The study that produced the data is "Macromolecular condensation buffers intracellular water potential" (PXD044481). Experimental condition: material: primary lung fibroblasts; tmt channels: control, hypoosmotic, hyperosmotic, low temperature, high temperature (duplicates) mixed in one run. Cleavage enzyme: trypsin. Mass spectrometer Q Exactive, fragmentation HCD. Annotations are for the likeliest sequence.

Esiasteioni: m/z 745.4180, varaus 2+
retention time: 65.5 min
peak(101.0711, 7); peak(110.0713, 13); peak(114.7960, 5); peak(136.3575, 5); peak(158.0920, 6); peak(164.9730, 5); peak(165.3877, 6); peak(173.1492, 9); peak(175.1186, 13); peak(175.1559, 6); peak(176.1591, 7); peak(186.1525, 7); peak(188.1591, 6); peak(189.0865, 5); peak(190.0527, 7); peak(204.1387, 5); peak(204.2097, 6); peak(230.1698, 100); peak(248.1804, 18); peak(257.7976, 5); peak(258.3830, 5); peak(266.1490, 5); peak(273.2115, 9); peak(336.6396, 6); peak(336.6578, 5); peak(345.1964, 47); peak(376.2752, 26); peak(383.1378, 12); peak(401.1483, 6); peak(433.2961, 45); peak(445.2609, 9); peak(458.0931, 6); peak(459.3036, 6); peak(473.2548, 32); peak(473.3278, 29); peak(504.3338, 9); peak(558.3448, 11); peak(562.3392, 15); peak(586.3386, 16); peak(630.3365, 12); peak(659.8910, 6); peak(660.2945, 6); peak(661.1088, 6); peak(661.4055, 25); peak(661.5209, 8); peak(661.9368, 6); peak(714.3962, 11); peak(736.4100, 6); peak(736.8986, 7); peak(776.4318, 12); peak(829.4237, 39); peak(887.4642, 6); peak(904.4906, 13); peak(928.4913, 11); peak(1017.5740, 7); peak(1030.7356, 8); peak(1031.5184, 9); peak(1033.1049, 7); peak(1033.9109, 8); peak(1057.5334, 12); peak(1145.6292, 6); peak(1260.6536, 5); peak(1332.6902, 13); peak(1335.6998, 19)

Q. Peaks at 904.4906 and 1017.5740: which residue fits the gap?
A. The spacing comes out at 113.0834. That corresponds to leucine or isoleucine (L/I), residue mass 113.0841.

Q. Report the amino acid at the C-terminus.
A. Lysine, i.e. K.

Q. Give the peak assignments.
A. 376.2752 [y1 +K(+229.16)], 433.2961 [y2 +G], 562.3392 [y3 +E], 661.4055 [y4 +V], 776.4318 [y5 +D], 904.4906 [y6 +Q], 1017.5740 [y7 +I], 1145.6292 [y8 +Q], 345.1964 [b1 +(+229.16)-D], 473.2548 [b2 +Q], 586.3386 [b3 +I], 714.3962 [b4 +Q], 829.4237 [b5 +D], 928.4913 [b6 +V], 1057.5334 [b7 +E], 887.4642 [y6-NH3], 445.2609 [a2], 558.3448 [a3], 736.4100 [precursor-H2O²⁺], 736.8986 [precursor-NH3²⁺], 101.0711 [imm Q], 230.1698 [cleaved tag]

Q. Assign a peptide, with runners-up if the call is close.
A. (+229.16)-DQIQDVEGK(+229.16) (firm)

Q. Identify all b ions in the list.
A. b1, b2, b3, b4, b5, b6 and b7.

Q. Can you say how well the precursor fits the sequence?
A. The mass error is +1.7 ppm, as the calculated m/z is 745.4168.

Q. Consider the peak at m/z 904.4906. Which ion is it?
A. At m/z 904.4906: y6, corresponding to the last 6 residues (QDVEGK), charge 1+.